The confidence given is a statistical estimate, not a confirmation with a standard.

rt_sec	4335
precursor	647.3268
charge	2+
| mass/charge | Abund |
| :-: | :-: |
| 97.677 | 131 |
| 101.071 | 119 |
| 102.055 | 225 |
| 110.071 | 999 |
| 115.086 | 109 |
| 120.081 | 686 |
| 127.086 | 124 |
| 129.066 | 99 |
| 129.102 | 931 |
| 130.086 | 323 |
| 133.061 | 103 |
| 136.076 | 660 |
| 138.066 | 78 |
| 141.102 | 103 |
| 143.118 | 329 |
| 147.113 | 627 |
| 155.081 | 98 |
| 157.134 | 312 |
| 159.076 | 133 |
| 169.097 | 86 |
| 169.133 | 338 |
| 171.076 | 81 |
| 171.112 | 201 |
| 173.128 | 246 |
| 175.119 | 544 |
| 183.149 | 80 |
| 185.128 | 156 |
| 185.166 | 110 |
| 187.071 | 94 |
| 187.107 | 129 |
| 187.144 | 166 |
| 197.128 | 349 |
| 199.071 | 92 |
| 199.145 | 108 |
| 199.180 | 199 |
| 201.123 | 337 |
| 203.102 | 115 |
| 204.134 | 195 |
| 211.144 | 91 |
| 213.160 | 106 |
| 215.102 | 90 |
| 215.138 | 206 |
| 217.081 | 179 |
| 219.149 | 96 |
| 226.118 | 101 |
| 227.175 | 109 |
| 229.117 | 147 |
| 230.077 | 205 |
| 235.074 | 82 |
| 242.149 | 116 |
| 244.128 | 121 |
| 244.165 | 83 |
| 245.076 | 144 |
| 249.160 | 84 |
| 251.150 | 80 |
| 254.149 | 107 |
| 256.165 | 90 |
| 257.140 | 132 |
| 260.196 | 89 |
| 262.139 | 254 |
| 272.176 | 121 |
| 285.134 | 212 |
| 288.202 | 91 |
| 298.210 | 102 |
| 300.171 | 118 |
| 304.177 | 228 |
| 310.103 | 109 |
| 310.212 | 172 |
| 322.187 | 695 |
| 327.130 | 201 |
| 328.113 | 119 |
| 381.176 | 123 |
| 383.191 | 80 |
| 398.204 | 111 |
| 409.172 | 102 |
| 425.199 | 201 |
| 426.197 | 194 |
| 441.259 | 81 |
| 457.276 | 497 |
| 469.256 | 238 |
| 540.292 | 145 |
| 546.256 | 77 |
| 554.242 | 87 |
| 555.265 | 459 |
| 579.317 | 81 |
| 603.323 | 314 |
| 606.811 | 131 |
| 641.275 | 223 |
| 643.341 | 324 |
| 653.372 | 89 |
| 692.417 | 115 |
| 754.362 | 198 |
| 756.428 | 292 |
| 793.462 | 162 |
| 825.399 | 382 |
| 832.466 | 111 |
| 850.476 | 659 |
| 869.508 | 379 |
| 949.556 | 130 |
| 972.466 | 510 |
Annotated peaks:
y1 +K	147.113
y2 +N(+0.98)	262.139
y3 +Y	425.199
y4 +E	554.242
y5 +S	641.275
y6 +I	754.362
y7 +A	825.399
y8 +F	972.466
y9(2+) +H	555.265
b2 +AL	185.128
b3 +H	322.187
b4 +F	469.256
b5 +A	540.292
b6 +I	653.372
y1-18	129.102
y1-17	130.086
y2-18	244.128
y9-18(2+)	546.256
b3-18	304.177
a2	157.134
a4	441.259
E immonium	102.055
H immonium	110.071
F immonium	120.081
Y immonium	136.076
Sequences that fit: {"ALHFAISEYN(+0.98)K": 0.99}
Precursor error: -0.8 ppm | Measured neutral mass: 1292.639 Da | Order taken from the database: A1-L2

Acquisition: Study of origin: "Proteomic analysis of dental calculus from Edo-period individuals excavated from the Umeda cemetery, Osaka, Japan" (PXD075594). Sample origin: Homo sapiens. Peptides were generated by digestion with trypsin. For these measurements the instrument was Q Exactive Plus and fragmentation was done by HCD.